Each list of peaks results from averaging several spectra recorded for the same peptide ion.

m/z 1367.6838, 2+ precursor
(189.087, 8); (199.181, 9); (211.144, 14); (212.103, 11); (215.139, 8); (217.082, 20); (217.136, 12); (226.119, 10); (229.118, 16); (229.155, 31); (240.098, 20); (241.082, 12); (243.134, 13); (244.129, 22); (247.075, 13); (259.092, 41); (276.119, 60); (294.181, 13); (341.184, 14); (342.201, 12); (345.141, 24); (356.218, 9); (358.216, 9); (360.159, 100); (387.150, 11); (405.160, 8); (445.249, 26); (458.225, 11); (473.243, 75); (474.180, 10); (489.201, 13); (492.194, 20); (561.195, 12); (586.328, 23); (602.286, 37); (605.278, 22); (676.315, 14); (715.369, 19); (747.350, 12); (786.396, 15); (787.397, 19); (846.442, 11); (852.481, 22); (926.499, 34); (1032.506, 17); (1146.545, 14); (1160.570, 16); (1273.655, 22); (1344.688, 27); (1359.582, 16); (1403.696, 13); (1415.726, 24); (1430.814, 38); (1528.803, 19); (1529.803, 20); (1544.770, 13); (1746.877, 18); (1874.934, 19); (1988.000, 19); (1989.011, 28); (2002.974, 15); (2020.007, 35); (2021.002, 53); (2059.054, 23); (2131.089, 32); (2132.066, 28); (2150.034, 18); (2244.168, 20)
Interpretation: LDMLIEPIIQEHQADQLAALSEQE 99%
PTMs: none
Molecular formula: C118H192N30O42S
Theoretical neutral mass: 2733.3531 Da
Share of listed intensity explained: 56%
Source protein: Peptide chain release factor RF1 (prfA, P0A7I0)
Residues: 337-360
Taxon: Escherichia coli
Fragment annotation:
189.087  int(SE-CO)
211.144  int(PI)
215.139  int(IE-CO)
217.082  int(SE)
229.118  b2
243.134  int(IE)
247.075  int(DM)
259.092  y2-NH3
276.119  y2
345.141  int(SEQ)
356.218  int(LIE)
358.216  int(MLI)
360.159  b3
387.150  y3-H2O
405.160  y3
445.249  a4
458.225  int(LSEQ)
473.243  b4
474.180  y4-H2O
492.194  y4
586.328  b5
605.278  y5
676.315  y6
715.369  b6
747.350  y7
1415.726  b12-NH3
1746.877  b15
1874.934  b16
1988.000  b17
1989.011  b17 isotope
2002.974  y18-NH3
2020.007  y18
2021.002  y18 isotope
2059.054  b18

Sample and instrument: Origin (species): Escherichia coli. Fragmentation was done with HCD.